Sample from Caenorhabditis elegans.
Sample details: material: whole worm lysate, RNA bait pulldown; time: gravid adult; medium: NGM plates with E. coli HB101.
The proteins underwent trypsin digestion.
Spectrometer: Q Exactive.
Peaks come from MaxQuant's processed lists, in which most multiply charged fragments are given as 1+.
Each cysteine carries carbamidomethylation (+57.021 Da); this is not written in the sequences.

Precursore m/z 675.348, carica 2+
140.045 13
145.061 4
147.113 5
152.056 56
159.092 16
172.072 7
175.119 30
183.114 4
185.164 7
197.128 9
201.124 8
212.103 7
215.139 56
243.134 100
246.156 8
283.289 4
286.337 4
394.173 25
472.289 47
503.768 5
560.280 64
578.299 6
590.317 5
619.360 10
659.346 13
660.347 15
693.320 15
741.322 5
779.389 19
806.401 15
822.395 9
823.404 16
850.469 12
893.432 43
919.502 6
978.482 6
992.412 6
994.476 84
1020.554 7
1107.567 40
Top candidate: LEITNCFPTVR
Assignment confidence: 99%
Mods: only the fixed ones | Intensity explained: 54% | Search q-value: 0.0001 | Protein's organism: Caenorhabditis elegans | Observed mass: 1348.681 Da
What each peak is:
175.119,y1
183.114,int(TV-H2O)
201.124,int(TV)
215.139,a2
243.134,b2
472.289,y4
619.360,y5
779.389,y6
893.432,y7
994.476,y8
1107.567,y9